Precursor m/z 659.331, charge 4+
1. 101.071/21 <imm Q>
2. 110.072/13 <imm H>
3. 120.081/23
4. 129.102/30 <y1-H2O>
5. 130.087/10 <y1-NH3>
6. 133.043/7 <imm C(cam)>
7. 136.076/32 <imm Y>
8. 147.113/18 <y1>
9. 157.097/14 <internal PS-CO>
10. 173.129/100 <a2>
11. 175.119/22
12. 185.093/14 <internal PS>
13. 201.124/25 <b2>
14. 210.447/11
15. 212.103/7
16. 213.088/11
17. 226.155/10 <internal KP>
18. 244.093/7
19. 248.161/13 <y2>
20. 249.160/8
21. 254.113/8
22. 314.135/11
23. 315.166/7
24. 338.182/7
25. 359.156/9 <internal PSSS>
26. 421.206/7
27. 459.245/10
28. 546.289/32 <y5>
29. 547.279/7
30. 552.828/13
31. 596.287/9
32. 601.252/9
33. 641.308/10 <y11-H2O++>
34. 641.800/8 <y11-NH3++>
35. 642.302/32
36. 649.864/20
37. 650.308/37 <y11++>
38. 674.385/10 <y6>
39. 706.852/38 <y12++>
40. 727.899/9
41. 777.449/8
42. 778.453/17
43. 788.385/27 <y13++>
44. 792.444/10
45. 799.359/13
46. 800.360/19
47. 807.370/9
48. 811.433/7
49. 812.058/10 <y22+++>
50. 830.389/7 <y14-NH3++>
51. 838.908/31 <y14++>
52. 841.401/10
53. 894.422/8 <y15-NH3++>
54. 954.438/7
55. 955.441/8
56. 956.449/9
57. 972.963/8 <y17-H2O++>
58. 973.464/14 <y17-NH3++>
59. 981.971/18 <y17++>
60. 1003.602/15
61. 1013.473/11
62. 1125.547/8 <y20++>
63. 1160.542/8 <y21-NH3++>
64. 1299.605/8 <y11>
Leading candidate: TVPSSSLGTQTYIC[Carbamidomethyl]N[Deamidated]VNHKPSNTK [tentative]; else TVPSSSLGTQTYIC[Carbamidomethyl]NVN[Deamidated]HKPSNTK [doubtful]
Positional isomers that this scan does not fully resolve.
Observed mass: 2633.295 Da

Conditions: The sample is from Homo sapiens. Recorded for this sample: material: stimulated saliva; extract: LysC and trypsin digest; method: nano-LC C18 reversed phase, Q Exactive HF, top12 DDA HCD. Which fragmentation method? HCD.